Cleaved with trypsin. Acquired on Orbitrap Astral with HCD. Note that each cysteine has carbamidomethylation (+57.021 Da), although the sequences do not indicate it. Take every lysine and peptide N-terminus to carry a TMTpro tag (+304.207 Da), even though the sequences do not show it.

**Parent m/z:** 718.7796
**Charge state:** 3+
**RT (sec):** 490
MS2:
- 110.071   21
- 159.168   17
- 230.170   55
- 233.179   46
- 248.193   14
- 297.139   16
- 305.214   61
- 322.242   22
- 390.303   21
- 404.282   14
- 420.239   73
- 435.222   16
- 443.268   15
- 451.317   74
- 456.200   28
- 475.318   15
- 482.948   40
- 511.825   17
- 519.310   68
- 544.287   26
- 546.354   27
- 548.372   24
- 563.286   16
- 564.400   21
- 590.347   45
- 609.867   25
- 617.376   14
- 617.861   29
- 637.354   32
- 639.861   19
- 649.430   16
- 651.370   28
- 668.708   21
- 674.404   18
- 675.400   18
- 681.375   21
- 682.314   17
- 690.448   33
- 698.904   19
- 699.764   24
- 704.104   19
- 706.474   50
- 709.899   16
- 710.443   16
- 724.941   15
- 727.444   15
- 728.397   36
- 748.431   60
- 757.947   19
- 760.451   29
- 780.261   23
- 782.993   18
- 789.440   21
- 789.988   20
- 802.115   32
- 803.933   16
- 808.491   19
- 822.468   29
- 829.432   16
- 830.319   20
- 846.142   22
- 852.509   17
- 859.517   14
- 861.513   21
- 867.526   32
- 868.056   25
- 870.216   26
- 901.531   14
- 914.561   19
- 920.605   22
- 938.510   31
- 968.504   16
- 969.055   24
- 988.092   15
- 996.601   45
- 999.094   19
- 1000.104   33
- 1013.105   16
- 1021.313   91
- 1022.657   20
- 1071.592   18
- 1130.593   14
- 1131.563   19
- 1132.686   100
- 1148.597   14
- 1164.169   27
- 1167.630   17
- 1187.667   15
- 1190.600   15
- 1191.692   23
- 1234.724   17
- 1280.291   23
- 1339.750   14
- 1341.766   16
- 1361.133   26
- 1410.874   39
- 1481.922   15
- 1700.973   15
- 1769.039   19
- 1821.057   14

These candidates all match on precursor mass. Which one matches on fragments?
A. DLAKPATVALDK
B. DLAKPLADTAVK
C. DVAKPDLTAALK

Answer: C (DVAKPDLTAALK). b and y ions that find a matching peak: 4 for A, 4 for B and 18 for C.

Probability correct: 99%
Annotated peaks: {"451.317": "y1", "564.400": "y2", "706.474": "y4", "920.605": "y6", "1132.686": "y8", "782.993": "y9++", "868.056": "y11++", "420.239": "b1", "519.310": "b2", "590.347": "b3", "1022.657": "b4", "511.825": "b4++", "1234.724": "b6", "617.861": "b6++", "674.404": "b7++", "724.941": "b8++", "760.451": "b9++", "852.509": "b11++", "305.214": "intact tag"}